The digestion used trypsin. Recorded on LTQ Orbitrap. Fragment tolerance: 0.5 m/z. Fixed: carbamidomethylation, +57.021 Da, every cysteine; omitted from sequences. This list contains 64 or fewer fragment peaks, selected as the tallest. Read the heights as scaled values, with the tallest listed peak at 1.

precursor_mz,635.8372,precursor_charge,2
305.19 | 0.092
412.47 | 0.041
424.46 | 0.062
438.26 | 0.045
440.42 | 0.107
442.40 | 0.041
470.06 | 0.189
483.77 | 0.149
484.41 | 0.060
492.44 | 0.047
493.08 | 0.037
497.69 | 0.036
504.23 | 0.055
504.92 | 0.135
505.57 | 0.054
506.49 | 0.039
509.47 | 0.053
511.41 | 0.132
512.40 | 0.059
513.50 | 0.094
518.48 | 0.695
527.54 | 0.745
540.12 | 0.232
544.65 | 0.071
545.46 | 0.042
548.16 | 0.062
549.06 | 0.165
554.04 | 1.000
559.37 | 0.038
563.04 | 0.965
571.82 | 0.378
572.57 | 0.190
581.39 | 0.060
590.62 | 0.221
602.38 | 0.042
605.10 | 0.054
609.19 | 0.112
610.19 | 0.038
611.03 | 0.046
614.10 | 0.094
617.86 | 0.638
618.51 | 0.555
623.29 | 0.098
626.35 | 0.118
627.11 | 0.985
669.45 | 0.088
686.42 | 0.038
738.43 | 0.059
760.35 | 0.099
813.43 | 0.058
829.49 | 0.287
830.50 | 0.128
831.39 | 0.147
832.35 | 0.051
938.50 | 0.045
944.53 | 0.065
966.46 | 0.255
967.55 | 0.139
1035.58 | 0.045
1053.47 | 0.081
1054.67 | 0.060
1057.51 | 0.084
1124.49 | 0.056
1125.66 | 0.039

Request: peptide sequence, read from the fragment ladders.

A precursor at m/z 635.8372 with charge 2+ means a neutral mass of 1269.660 Da.

The y-ion series, read from the C-terminus, with a start of 19.018 (water plus a proton):
y ion 305.19: +286.17 = a stretch that the mass alone does not identify
y ion 442.40: +137.21 = H
y ion 602.38: +159.98 = C(+57.02)
y ion 760.35: +157.97 = possibly A + S, or G + T (order not shown)
y ion 831.39: +71.04 = A
y ion 944.53: +113.14 = L/I
y ion 1057.51: +112.98 = L/I
From the end of the y ladder to the whole peptide (MH+): 213.16 = possibly G + R, or N + V (order not shown)

The b ions, taken from the N-terminus, build up from a proton (1.007):
b ion 440.42: +439.41 = a stretch that the mass alone does not identify
b ion 511.41: +70.99 = A
b ion 669.45: +158.04 = possibly A + S, or G + T (order not shown)
b ion 829.49: +160.04 = C(+57.02)
b ion 966.46: +136.97 = H
b ion 1053.47: +87.01 = S
b ion 1124.49: +71.02 = A
MH+ less water exceeds the last b ion by 128.17, corresponding to K/Q

The steps fix (213.16 Da)LLA(158.04 Da)CHSA(K/Q), where a mass stands for residues that they leave open. Leu and Ile weigh the same, so both are written L.

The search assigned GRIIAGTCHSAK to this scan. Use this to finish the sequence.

213.16 = GR (calculated 213.123)
158.04 = GT (calculated 158.069)
Whole peptide: calculated 1269.661 Da, measured 1269.660.

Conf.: 99%
Peak annotations: {"305.19": "y3+", "442.40": "y4+", "602.38": "y5+", "760.35": "y7+", "831.39": "y8+", "944.53": "y9+", "1057.51": "y10+", "440.42": "b4+", "511.41": "b5+", "669.45": "b7+", "829.49": "b8+", "966.46": "b9+", "483.77": "b9++", "1053.47": "b10+", "527.54": "b10++", "1124.49": "b11+", "563.04": "b11++", "813.43": "y8-H2O+", "1035.58": "b10-H2O+", "412.47": "a4+", "938.50": "a9+", "627.11": "prec-H2O++", "512.40": "b5+ isotope", "830.50": "b8+ isotope", "832.35": "y8+ isotope", "967.55": "b9+ isotope", "1125.66": "b11+ isotope"}